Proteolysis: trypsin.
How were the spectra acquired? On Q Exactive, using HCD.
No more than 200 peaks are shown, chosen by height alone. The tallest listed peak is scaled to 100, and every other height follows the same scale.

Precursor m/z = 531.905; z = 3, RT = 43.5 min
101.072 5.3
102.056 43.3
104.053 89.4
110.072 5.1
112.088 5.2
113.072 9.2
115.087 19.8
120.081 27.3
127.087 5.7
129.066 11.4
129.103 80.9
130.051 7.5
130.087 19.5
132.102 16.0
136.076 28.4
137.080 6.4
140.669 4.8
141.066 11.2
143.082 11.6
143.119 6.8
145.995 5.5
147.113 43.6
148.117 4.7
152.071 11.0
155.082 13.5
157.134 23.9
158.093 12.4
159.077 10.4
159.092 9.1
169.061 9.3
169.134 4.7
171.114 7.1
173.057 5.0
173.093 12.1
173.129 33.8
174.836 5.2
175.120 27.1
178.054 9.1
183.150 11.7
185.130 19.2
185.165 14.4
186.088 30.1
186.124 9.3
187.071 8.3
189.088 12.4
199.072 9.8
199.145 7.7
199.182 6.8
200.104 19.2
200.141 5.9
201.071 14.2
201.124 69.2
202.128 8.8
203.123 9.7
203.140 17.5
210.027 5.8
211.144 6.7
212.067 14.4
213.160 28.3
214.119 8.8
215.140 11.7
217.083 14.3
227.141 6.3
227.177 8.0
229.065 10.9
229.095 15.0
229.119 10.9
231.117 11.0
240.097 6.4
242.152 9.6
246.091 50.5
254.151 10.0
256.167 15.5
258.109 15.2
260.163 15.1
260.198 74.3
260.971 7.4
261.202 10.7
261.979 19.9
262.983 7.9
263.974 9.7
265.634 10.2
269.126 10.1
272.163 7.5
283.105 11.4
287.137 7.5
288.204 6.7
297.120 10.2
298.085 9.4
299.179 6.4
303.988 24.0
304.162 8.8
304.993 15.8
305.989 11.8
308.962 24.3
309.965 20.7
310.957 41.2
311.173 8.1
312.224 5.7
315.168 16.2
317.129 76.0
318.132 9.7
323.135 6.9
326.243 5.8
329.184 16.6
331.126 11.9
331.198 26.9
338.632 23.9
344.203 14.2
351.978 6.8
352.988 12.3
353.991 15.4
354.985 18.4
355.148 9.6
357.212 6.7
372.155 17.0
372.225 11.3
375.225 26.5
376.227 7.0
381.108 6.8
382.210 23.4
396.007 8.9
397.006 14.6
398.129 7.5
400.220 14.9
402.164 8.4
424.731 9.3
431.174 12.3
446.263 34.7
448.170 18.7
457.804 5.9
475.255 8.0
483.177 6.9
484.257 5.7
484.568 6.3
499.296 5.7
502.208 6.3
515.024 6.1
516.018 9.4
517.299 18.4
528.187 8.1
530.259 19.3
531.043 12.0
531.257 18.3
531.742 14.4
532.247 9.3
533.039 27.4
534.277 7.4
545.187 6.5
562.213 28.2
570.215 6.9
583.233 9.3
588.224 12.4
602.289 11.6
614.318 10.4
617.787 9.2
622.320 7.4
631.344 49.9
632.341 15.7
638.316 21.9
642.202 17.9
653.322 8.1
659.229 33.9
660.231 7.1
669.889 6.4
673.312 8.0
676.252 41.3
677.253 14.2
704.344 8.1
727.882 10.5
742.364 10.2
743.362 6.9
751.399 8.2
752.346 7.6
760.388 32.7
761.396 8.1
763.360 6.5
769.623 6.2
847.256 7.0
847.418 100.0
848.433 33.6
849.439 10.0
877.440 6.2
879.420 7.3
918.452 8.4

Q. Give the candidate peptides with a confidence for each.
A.
1. MNAMNNASENAADLK (99%)

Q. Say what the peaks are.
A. 847.42 is y_8 | 104.05 is imm. M | 129.10 is y_1-H2O | 317.13 is b_3 | 260.20 is y_2 | 246.09 is b_2 | 631.34 is y_6 | 147.11 is y_1 | 102.06 is imm. E | 676.25 is b_6 | 446.26 is y_4 | 659.23 is b_6-NH3 | 760.39 is y_7 | 562.21 is b_5 | 375.23 is y_3 | 130.09 is y_1-NH3 | 448.17 is b_4 | 517.30 is y_5 | 372.16 is internal NAAD | 258.11 is internal AAD | 677.25 is b_6 isotope | 431.17 is internal NAMN | 331.13 is internal SEN | 229.07 is b_2-NH3 | 261.20 is y_2 isotope | 614.32 is y_6-NH3 | 318.13 is b_3 isotope | 402.16 is internal NASE | 918.45 is y_9 | 761.40 is y_7 isotope | 660.23 is b_6-NH3 isotope | 376.23 is y_3 isotope | 357.21 is y_3-H2O | 545.19 is b_5-NH3 | 148.12 is y_1 isotope

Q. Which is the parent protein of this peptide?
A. F-ATPase gamma subunit (Mp_5g19870, A0AAF6BK76), residues 340 to 354 (not unique: other genes encoding it, 1).

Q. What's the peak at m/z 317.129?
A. The ion at m/z 317.129 is b_3, corresponding to the first 3 residues (MNA), charge 1+.